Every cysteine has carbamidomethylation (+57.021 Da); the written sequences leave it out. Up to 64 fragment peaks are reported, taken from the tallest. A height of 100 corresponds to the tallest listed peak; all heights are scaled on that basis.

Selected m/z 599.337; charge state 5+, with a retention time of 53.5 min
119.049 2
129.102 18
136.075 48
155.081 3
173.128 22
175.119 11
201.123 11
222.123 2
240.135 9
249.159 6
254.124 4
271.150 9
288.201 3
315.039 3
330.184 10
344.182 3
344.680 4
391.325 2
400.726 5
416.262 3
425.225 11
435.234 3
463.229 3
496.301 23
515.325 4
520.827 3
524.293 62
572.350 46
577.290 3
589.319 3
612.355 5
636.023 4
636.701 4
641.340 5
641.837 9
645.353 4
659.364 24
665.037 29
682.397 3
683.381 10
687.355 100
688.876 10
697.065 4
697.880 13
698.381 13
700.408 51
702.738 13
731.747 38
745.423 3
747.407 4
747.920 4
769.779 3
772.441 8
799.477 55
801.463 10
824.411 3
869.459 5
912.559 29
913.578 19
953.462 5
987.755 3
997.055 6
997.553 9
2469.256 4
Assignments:
687.355: b6
524.293: b5
799.477: y7
700.408: y6
136.075: imm. Y
572.350: y5
731.747: y19^3
912.559: y8
665.037: y17^3
659.364: a6
496.301: a5
173.128: int(IS-CO)
702.738: y18^3
201.123: int(IS)
175.119: y1
425.225: b4
683.381: y6-NH3
997.553: y17^2 isotope
271.150: b2
997.055: y17^2
612.355: y15^3
400.726: b7^2
869.459: b8-H2O
254.124: b2-NH3
515.325: y4
636.023: y16^3
520.827: y9^2
435.234: b8-H2O^2
416.262: y3
155.081: int(PG)
344.182: b6^2
288.201: y2
Proposed peptide: NRPGVYISLSAHRSWVEKIVQGVQLR
ID confidence: 0.99
Formula: C134H218N42O36
Intensity explained: 77%
Bond coverage: 18 of 25
Taxon: Homo sapiens
Measured neutral mass: 2991.649 Da
Order taken from the database: N1-R2, P3-G4, H12-E17

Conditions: Sample source (organism): Homo sapiens. The enzyme used for digestion was trypsin. The fragments were produced by HCD.